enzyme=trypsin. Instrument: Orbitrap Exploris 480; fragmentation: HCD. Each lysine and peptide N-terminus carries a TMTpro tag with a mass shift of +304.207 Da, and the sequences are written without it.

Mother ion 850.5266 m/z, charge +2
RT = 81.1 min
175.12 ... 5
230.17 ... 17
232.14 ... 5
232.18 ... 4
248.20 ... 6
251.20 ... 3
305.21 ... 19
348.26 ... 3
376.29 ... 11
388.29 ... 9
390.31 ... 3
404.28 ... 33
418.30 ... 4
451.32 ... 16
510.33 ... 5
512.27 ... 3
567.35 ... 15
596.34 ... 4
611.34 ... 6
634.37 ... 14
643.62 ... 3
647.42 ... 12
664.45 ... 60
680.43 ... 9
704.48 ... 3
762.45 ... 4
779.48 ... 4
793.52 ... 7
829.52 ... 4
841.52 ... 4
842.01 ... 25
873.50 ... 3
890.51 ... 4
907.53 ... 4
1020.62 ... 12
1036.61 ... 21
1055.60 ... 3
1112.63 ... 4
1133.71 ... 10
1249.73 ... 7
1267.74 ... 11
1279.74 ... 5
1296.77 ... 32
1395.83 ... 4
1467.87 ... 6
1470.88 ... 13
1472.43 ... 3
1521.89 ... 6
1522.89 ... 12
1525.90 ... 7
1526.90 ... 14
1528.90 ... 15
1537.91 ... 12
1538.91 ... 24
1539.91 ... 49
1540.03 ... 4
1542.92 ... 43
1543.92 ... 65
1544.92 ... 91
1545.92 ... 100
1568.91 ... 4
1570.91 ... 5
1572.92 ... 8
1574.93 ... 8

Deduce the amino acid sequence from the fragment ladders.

A neutral mass of 1699.039 Da follows from the precursor at m/z 850.5266 with charge 2+.

y ions in order from the C-terminus, measured from water plus a proton (19.018):
y1 451.32: +432.30 = K(+304.21)
y3 664.45: +213.13 = a gap, perhaps G + R, or N + V
y4 779.48: +115.03 = D
y5 907.53: +128.05 = Q
y6 1020.62: +113.09 = L/I
y7 1133.71: +113.09 = L/I
y8 1296.77: +163.06 = Y
MH+ minus the last y ion: 403.28 = V with the terminal +304.21

b ladder, starting at 1.007 for a proton, read from the N-terminus:
b1 404.28: +403.27 = V with the terminal +304.21
b2 567.35: +163.07 = Y
b3 680.43: +113.08 = L/I
b4 793.52: +113.09 = L/I
b6 1036.61: +243.09 = a gap, perhaps D + Q, or E + N, or G + W
b8 1249.73: +213.12 = a gap, perhaps G + R, or N + V
From the last b ion up to MH+ less water: 432.31 = K(+304.21)

Result: VYLLQD<gap 213.12>K, incomplete where a mass is shown. L stands for leucine or isoleucine, which have the same mass.

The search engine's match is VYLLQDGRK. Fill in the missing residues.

GR weighs 213.123, for the gap of 213.12.
Whole peptide: calculated 1699.028 Da, measured 1699.039.

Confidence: 99%
What each peak is: 451.32: y1, 664.45: y3, 779.48: y4, 907.53: y5, 1020.62: y6, 1133.71: y7, 1296.77: y8, 404.28: b1, 567.35: b2, 680.43: b3, 793.52: b4, 1036.61: b6, 1249.73: b8, 647.42: y3-NH3, 762.45: y4-NH3, 890.51: y5-NH3, 1279.74: y8-NH3, 376.29: a1, 841.52: precursor-H2O++, 842.01: precursor-NH3++, 305.21: whole tag